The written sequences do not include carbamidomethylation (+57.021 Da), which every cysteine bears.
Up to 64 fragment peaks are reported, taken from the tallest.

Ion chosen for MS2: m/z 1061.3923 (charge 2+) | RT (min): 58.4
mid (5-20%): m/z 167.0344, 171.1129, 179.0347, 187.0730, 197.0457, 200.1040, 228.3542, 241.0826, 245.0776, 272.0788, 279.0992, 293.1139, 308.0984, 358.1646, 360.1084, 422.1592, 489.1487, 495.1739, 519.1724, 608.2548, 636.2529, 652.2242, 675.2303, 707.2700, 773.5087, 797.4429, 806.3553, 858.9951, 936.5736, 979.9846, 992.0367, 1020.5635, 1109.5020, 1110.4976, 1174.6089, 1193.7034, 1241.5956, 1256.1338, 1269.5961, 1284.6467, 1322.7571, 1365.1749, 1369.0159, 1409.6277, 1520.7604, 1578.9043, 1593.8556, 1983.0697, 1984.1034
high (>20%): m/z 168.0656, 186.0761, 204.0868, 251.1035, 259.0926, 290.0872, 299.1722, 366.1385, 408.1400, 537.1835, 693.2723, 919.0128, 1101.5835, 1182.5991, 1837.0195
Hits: {"DYEEVGIDSYEDEDEGEE": "strong"}
Modifications: none | Formula: C87H120N18O44 | Intensity explained: 20% | Bonds covered: 6 of 17 | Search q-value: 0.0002 | Protein match: Tubulin alpha-4A chain (Tuba4a, P68368) | Species: Mus musculus | Precursor neutral mass: 2120.770 Da | Order not fixed by the main ion series: D1-Y2, D8-E18
Ion assignments: a2 at 251.10; y2-H2O at 259.09; b2 at 279.10; b3 at 408.14; b4-H2O at 519.17; b4 at 537.18; a5 at 608.25; b5 at 636.25; b6 at 693.27; b7 at 806.36

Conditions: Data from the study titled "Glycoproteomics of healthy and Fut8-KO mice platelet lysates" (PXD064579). In terms of species, the sample is from Mus musculus. Protein digestion was performed with trypsin. Fragment spectra were generated by HCD and measured on Orbitrap Exploris 480.